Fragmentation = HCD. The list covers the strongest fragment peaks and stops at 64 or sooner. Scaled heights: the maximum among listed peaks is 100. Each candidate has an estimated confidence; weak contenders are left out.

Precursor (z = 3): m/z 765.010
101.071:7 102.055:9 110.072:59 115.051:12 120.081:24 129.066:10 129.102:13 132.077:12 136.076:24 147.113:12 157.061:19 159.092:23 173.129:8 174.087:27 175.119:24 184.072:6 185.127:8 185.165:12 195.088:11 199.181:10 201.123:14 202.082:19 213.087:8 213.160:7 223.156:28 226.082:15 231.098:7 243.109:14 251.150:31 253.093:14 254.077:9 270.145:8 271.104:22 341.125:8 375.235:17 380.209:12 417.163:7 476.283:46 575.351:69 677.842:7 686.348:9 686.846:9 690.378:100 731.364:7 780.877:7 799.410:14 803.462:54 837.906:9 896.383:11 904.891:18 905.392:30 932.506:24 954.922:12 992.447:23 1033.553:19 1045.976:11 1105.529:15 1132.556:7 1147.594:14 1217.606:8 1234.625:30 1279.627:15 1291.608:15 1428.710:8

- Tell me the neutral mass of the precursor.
  A neutral mass of 2292.008 Da follows from (m/z − 1.00728) × 3.

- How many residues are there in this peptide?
  Residues: 20.

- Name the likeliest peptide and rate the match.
  SC[+57.0215]IVC[+57.0215]NMGHSNTEIDVTSLR - probable, 85%

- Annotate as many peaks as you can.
  y6 = 690.378 | y5 = 575.351 | Imm-H = 110.072 | y7 = 803.462 | y4 = 476.283 | y11 = 1234.625 | internal-SN-CO = 174.087 | y1 = 175.119 | y8 = 932.506 | internal-SN = 202.082 | y9 = 1033.553 | y3 = 375.235 | y10 = 1147.594 | internal-VT = 201.123 | internal-IV-CO = 185.165 | internal-GH = 195.088 | Imm-E = 102.055 | y12^2+ 13C = 686.846 | y12^2+ = 686.348 | internal-VT-CO = 173.129 | y13 = 1428.710 | internal-TE-H2O = 213.087 | y11-NH3 = 1217.606 | internal-TE = 231.098 | internal-IV = 213.160 | internal-SN-H2O = 184.072

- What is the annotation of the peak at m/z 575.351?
  Assignment for m/z 575.351: y5, i.e. the last 5 residues (VTSLR), charge 1+.

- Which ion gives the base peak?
  What appears at m/z 690.378 is y6, namely the last 6 residues (DVTSLR), charge 1+.

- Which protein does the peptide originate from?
  S-adenosylhomocysteine hydrolase-like protein 1 (AHCYL1, O43865), residues 391 to 410.